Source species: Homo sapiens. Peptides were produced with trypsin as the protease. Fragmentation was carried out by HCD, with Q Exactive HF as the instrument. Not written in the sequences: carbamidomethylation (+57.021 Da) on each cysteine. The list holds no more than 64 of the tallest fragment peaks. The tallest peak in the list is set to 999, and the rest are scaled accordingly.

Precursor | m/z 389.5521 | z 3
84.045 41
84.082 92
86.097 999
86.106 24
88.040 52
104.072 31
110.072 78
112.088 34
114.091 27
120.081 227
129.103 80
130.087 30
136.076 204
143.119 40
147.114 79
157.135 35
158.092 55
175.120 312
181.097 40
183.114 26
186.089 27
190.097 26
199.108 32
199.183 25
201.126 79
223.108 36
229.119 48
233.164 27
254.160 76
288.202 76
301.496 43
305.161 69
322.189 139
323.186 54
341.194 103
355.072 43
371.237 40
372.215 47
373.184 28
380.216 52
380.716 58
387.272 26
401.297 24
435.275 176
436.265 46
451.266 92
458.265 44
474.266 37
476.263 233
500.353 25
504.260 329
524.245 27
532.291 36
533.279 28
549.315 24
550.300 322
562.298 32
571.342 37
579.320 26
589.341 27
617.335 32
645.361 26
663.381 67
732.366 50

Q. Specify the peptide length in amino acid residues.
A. Its length is 9 residues.

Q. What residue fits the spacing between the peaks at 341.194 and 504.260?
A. Subtraction gives 163.066, which matches the residue mass of tyrosine (Y) (163.063).

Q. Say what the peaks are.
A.
m/z 175.120: y1
m/z 322.189: y2
m/z 435.275: y3
m/z 550.300: y4
m/z 663.381: y5
m/z 254.160: b2
m/z 341.194: b3
m/z 504.260: b4
m/z 617.335: b5
m/z 732.366: b6
m/z 158.092: y1-NH3
m/z 305.161: y2-NH3
m/z 532.291: y4-H2O
m/z 533.279: y4-NH3
m/z 645.361: y5-H2O
m/z 323.186: b3-H2O
m/z 476.263: a4
m/z 201.126: internal-LD-CO
m/z 229.119: internal-LD
m/z 86.097: imm(L/I)
m/z 88.040: imm(D)
m/z 112.088: imm(R-NH3)
m/z 120.081: imm(F)
m/z 136.076: imm(Y)

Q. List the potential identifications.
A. RPSYLDLFR (confident)

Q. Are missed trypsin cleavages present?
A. No site was missed.

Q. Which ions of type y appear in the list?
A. y1, y2, y3, y4 and y5.

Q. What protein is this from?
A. Solute carrier family 22 member 7 (SLC22A7, Q9Y694), residues 331 to 339.

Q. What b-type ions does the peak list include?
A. b2, b3, b4, b5 and b6.